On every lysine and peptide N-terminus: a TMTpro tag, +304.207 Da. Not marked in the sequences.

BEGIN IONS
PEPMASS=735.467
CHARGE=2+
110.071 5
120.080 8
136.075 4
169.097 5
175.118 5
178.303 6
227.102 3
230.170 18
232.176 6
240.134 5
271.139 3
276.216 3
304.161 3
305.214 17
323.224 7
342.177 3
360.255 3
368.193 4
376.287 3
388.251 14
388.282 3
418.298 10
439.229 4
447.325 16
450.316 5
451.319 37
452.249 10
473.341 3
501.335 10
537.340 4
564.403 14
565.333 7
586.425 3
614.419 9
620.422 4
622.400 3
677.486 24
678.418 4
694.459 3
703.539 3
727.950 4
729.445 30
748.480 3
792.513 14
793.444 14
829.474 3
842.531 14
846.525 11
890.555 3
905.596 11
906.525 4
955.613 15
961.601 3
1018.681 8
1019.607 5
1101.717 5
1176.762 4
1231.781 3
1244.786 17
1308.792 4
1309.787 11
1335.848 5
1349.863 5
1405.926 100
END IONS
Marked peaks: y(1) +K 451.319 | y(2) +L 564.403 | y(3) +L 677.486 | y(4) +D 792.513 | y(5) +L 905.596 | y(6) +I 1018.681 | b(1) +M(+15.99) 452.249 | b(2) +I 565.333 | b(3) +L 678.418 | b(4) +D 793.444 | b(5) +L 906.525 | b(6) +L 1019.607 | y(4)-NH3^2 388.251 | y(6)-NH3^2 501.335 | b(3)-CH4SO 614.419 | b(4)-CH4SO 729.445 | b(5)-CH4SO 842.531 | b(6)-CH4SO 955.613 | a(2) 537.340 | whole tag 305.214
Best match: M(+15.99)ILDLLK
How sure: medium, 80%
Lower-ranked matches: M(+15.99)LLDILK (very low, 15%)
Mass alone cannot separate the I and L versions.
Neutral mass: 1468.919 Da

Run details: Species: Mus musculus. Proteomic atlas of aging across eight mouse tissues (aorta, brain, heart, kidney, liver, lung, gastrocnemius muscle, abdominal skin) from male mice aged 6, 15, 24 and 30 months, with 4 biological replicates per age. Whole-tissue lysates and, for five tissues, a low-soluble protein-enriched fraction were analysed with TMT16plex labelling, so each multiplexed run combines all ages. Recorded for this sample: strain: C57BL/6J; genotype: wild type; mixed in run: ages 6, 15, 24 and 30 months. Proteins were proteolysed with trypsin. For these measurements the instrument was Orbitrap Fusion Lumos.